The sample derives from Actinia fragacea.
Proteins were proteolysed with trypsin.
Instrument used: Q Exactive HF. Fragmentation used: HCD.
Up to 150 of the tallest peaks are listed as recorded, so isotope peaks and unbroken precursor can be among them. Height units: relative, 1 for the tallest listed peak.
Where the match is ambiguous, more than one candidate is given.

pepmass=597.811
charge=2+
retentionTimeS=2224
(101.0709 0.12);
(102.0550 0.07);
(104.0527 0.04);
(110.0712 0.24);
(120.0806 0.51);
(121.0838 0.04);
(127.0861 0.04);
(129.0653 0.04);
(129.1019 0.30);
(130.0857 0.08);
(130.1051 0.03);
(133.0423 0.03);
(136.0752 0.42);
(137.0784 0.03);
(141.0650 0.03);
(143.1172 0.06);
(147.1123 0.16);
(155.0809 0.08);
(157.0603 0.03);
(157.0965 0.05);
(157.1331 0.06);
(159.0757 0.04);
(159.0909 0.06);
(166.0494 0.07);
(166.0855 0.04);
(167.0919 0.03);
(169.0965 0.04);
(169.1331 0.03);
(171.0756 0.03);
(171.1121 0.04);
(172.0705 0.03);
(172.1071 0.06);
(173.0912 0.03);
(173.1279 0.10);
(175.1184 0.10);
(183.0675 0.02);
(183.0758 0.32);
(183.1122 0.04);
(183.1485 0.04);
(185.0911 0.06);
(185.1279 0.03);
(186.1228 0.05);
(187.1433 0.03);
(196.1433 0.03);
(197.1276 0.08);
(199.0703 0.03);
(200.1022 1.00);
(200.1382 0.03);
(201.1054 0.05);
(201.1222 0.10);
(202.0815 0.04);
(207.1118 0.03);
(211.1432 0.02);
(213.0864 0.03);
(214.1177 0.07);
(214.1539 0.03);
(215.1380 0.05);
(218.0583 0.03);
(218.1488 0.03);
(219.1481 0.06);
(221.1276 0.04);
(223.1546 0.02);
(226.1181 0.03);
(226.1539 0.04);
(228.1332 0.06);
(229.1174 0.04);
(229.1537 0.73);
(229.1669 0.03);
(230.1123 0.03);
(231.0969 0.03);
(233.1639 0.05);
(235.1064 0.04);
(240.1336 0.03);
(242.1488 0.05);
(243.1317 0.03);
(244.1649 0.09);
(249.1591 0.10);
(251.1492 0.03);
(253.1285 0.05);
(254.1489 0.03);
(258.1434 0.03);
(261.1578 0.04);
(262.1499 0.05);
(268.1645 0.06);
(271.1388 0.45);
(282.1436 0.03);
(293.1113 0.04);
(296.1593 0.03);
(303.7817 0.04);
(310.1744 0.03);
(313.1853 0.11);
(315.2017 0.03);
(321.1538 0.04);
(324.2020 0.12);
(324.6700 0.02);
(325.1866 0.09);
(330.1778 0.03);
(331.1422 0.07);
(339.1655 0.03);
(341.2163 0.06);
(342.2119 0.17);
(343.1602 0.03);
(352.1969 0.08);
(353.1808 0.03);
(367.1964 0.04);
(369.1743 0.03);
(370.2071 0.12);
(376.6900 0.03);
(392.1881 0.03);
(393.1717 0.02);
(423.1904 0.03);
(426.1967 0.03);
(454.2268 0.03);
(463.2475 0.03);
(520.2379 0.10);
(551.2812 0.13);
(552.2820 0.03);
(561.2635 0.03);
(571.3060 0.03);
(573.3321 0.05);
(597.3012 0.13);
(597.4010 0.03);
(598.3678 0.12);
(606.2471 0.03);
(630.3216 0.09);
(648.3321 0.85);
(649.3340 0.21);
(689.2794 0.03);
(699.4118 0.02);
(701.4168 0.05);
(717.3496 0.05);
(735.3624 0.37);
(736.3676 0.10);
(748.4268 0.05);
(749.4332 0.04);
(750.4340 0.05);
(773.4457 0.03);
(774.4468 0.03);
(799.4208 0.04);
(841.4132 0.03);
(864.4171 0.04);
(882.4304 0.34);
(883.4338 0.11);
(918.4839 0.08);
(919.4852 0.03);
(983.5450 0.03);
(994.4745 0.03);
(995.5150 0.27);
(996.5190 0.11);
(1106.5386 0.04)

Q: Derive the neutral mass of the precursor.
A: Taking the proton mass 1.00728 off the m/z and then multiplying by 2 gives 1193.607 Da.

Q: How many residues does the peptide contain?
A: The peptide has 11 residues.

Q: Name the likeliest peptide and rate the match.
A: AQIFSPPSGYK
How sure: very high

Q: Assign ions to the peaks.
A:
147.1123: y1+
310.1744: y2+
367.1964: y3+
454.2268: y4+
551.2812: y5+
648.3321: y6+
324.6700: y6++
735.3624: y7+
882.4304: y8+
995.5150: y9+
200.1022: b2+
313.1853: b3+
129.1019: y1-H2O+
130.0857: y1-NH3+
630.3216: y6-H2O+
717.3496: y7-H2O+
864.4171: y8-H2O+
1106.5386: y10-NH3+
183.0758: b2-NH3+
296.1593: b3-NH3+
172.1071: a2+
157.0965: internal-SP-CO
185.0911: internal-SP
207.1118: internal-FS-CO
214.1539: internal-QI-CO
233.1639: internal-IF-CO
235.1064: internal-FS
242.1488: internal-QI
261.1578: internal-IF
282.1436: internal-SPP
339.1655: internal-PPSG
369.1743: internal-SPPS
101.0709: immonium Q
120.0806: immonium F
136.0752: immonium Y
121.0838: immonium F iso1
130.1051: y1-H2O+ iso1
137.0784: immonium Y iso1
201.1054: b2+ iso1
552.2820: y5+ iso1
649.3340: y6+ iso1
736.3676: y7+ iso1
883.4338: y8+ iso1
996.5190: y9+ iso1

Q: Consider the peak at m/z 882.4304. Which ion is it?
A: Ion y8+ is the peak at m/z 882.4304: the last 8 residues (FSPPSGYK), charge 1+.

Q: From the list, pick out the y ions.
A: y1, y2, y3, y4, y5, y6, y7, y8 and y9.

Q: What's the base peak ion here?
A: The peak at m/z 200.1022 comes from b2+, that is, the first 2 residues (AQ), charge 1+.